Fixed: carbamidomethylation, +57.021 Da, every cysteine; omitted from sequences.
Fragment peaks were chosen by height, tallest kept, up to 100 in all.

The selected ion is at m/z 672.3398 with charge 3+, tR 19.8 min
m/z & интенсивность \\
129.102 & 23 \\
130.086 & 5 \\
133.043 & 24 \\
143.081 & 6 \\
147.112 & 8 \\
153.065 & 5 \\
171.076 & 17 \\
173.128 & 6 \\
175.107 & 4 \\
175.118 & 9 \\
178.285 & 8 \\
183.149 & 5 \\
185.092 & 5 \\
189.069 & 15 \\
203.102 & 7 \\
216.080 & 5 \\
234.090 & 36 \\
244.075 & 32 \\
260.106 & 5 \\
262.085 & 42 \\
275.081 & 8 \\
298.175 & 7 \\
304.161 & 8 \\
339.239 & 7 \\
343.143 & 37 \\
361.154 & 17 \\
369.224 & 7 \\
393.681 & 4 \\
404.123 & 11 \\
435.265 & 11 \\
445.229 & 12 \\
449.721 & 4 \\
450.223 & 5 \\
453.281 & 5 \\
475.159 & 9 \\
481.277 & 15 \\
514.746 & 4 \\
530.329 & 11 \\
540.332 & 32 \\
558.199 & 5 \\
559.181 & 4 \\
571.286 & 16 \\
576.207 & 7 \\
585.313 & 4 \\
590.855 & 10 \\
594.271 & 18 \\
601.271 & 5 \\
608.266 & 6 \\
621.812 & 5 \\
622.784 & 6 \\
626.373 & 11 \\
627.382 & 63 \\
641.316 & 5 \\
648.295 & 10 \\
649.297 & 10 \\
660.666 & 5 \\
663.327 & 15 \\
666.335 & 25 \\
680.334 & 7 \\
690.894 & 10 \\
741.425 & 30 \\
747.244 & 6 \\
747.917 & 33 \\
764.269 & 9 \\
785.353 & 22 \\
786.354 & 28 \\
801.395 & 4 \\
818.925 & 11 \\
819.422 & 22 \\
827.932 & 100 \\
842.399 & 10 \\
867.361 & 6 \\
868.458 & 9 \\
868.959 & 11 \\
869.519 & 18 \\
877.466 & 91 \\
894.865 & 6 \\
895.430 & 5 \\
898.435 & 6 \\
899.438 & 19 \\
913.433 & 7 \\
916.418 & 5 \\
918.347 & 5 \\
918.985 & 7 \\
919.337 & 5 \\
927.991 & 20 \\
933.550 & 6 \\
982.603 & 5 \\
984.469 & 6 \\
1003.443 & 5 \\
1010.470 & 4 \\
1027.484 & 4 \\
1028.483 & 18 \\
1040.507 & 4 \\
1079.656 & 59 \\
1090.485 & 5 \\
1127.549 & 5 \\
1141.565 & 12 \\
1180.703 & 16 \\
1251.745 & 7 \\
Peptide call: CTVCNEATPIKNPPTGKK, probability 0.99
Explained intensity: 67% | Cleavages seen: 15 of 17 | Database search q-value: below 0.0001 | Protein match: Type 2 phosphatidylinositol 4,5-bisphosphate 4-phosphatase (PIP4P2, Q8N4L2) | Residues: 78-95 | Taxon: Homo sapiens | Residues the ladder does not order: P14-T15, G16-K17
Identified fragments: y15++ (827.932) | y16++ (877.466) | y6 (627.382) | y10 (1079.656) | b2 (262.085) | b3-H2O (343.143) | a2 (234.090) | y14++ (747.917) | b2-H2O (244.075) | y10++ (540.332) | y7 (741.425) | precursor-H2O+++ (666.335) | a1 (133.043) | y1-H2O (129.102) | y15-NH3++ (819.422) | y17++ (927.991) | y8 (869.519) | b3 (361.154) | y11 (1180.703) | int PPTGK (481.277) | y12++ (626.373) | y5 (530.329) | y16-NH3++ (868.959) | int CNE (404.123) | y15-H2O++ (818.925) | y8++ (435.265) | b15++ (842.399) | y13++ (690.894) | y11++ (590.855) | y16-H2O++ (868.458) | b6 (764.269) | int CNEA (475.159) | y1 (147.112) | int CN (275.081) | y17-H2O++ (918.985) | int PIK (339.239) | y12 (1251.745) | b6-NH3 (747.244) | int PIKN (453.281) | b8-H2O (918.347) | y9 (982.603) | y1-NH3 (130.086) | int VC (260.106) | y16+++ (585.313)

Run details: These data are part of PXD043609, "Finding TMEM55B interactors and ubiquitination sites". Derived from Homo sapiens. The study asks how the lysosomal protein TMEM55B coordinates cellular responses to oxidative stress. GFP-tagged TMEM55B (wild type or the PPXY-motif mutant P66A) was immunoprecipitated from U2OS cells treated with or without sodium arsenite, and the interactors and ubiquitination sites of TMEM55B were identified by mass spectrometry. Recorded for this sample: strain: U2OS; material: cells; genotype: overexpression of TMEM55B-GFP; extract: GFP immunoprecipitation, gel bands. Enzyme: trypsin. Fragmentation by HCD; spectra measured on Orbitrap Fusion Lumos.